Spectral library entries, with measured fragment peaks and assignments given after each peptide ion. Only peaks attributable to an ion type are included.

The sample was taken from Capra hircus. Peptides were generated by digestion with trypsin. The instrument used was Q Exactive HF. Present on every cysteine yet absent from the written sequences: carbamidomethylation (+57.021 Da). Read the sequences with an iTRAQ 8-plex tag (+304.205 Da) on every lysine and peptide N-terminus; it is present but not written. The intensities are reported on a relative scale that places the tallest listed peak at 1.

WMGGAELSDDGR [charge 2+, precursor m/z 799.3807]
-----
	232.141/1.00 <y2>
	347.167/0.43 <y3>
	1107.478/0.33 <y11>
	976.429/0.27 <y10>
	491.289/0.21 <b1>
	175.120/0.16 <y1>
	158.092/0.14 <y1-NH3>
	463.294/0.11 <a1>
	662.313/0.11 <y6>
	112.087/0.09 <imm(R-NH3)>
	936.458/0.08 <b6>
	215.114/0.07 <y2-NH3>
	807.409/0.06 <b5>
	315.130/0.06 <internal GGAE>
	549.230/0.06 <y5>
	330.142/0.05 <y3-NH3>
	736.371/0.05 <b4>
	919.407/0.05 <y9>
	462.193/0.04 <y4>
	862.403/0.04 <y8>
	622.334/0.04 <b2>
	679.348/0.03 <b3>
	201.123/0.03 <internal LS>
-----
Est. probability: 99%

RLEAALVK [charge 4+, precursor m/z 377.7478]
-----
	423.258/1.00 <b5++>
	387.741/0.73 <b4++>
	352.223/0.64 <b3++>
	451.313/0.54 <y1>
	817.516/0.37 <a5>
	845.506/0.37 <b5>
	774.468/0.35 <b4>
	479.802/0.18 <b6++>
	703.438/0.13 <b3>
	757.441/0.09 <b4-NH3>
	305.211/0.09 <whole tag>
	461.306/0.08 <b1>
	686.417/0.07 <b3-NH3>
	231.155/0.06 <b1++>
-----
Est. probability: 99%

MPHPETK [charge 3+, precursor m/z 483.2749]
-----
	436.249/1.00 <b1>
	110.071/0.71 <imm(H)>
	199.108/0.23 <internal PE-CO>
	552.363/0.22 <y2>
	451.315/0.18 <y1>
	207.125/0.16 <internal PH-CO>
	408.256/0.15 <a1>
	227.103/0.12 <internal PE>
	681.409/0.12 <y3>
	778.459/0.09 <y4>
	235.120/0.09 <internal PH>
	670.361/0.07 <b3>
	663.389/0.06 <y3-H2O>
	335.684/0.06 <b3++>
	533.306/0.06 <b2>
	104.053/0.06 <imm(M)>
	642.367/0.05 <a3>
	328.150/0.05 <internal PET>
	389.733/0.04 <y4++>
	310.138/0.03 <internal PET-H2O>
-----
Est. probability: 99%

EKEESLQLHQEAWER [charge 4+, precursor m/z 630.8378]
-----
	110.071/1.00 <imm(H)>
	818.381/0.37 <y6>
	175.119/0.31 <y1>
	606.336/0.31 <b5++>
	726.907/0.28 <b7++>
	597.330/0.22 <b5-H2O++>
	690.323/0.20 <y5>
	101.071/0.20 <imm(Q)>
	561.279/0.20 <y4>
	562.820/0.19 <b4++>
	955.440/0.18 <y7>
	662.880/0.15 <b6++>
	498.300/0.15 <b3++>
	102.055/0.13 <imm(E)>
	434.250/0.12 <b1>
	801.356/0.12 <y6-NH3>
	478.224/0.10 <y7++>
	159.090/0.10 <imm(W)>
	305.210/0.09 <whole tag>
	433.780/0.08 <b2++>
	1068.527/0.07 <y8>
	653.873/0.06 <b6-H2O++>
	266.126/0.06 <internal HQ>
	490.240/0.05 <y3>
	783.451/0.05 <b8++>
	112.087/0.05 <imm(R-NH3)>
	654.364/0.04 <b6-NH3++>
	800.372/0.04 <y6-H2O>
	304.164/0.04 <y2>
	158.093/0.04 <y1-NH3>
	251.152/0.04 <internal LH>
	287.137/0.04 <y2-NH3>
-----
Est. probability: 99%

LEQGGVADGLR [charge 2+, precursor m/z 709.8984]
-----
	345.225/1.00 <y3>
	1114.587/0.63 <b9-NH3>
	175.119/0.47 <y1>
	1001.497/0.28 <y10>
	418.292/0.28 <b1>
	872.454/0.19 <y9>
	158.093/0.14 <y1-NH3>
	744.401/0.14 <y8>
	547.337/0.13 <b2>
	305.209/0.13 <whole tag>
	789.436/0.10 <b5>
	112.087/0.09 <imm(R-NH3)>
	983.492/0.09 <y10-H2O>
	855.423/0.08 <y9-NH3>
	1074.560/0.07 <b8>
	271.179/0.06 <y2-NH3>
	443.225/0.06 <y4-NH3>
	390.300/0.06 <a1>
	328.200/0.06 <y3-NH3>
	460.256/0.05 <y4>
	1113.598/0.05 <b9-H2O>
	514.256/0.05 <y5-NH3>
	531.282/0.04 <y5>
-----
Est. probability: 99%